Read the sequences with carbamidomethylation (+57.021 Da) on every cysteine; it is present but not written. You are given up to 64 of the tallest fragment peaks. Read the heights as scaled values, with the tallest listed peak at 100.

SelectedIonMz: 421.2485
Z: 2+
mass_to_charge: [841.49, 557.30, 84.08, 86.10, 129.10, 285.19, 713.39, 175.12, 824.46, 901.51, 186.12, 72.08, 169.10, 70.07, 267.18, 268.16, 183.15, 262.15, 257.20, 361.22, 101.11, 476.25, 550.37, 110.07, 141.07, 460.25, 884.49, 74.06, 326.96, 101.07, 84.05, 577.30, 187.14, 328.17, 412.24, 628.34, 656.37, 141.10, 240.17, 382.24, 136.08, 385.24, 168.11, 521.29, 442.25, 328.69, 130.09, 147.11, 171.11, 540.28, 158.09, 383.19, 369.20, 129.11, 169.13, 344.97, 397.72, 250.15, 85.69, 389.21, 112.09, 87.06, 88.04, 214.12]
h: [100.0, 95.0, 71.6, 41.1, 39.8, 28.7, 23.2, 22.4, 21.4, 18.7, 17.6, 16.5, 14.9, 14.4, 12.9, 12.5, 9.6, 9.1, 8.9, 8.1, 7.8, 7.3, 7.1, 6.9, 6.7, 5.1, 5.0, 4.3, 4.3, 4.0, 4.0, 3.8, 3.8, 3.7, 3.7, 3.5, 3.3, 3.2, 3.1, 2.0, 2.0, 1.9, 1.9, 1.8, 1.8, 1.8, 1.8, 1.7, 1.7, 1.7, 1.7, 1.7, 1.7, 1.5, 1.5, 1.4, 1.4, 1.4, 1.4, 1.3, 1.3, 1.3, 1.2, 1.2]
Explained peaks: y(1) +R 175.12, y(3) +VD 389.21, y(4) +A 460.25, y(5) +P 557.30, y(6) +V 656.37, y(6) 2+ 328.69, y(7) +G 713.39, b(2) +KG 186.12, b(3) +V 285.19, b(4) +P 382.24, y(1)-NH3 158.09, y(5)-NH3 540.28, b(2)-H2O 168.11, b(2)-NH3 169.10, b(3)-H2O 267.18, b(3)-NH3 268.16, a(1) 101.11, a(3) 257.20, precursor-H2O 2+ 412.24, precursor 841.49, int(AV) 171.11, int(PAVD) 383.19, P immonium 70.07, V immonium 72.08, K-NH3 immonium 84.08, D immonium 88.04, R-NH3 immonium 112.09, R immonium 129.11
First choice: KGVPAVDR
Confidence: high, 99%
Not ruled out: none
Error: +0.8 ppm; Share of listed intensity explained: 66%; Cleavages seen: 6 of 7

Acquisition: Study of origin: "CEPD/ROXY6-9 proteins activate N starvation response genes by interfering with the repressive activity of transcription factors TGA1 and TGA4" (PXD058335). Source organism: Arabidopsis thaliana. The protease here was trypsin. Instrument for these spectra: Q Exactive HF. The software merged each recognised isotope cluster into one peak at charge 1.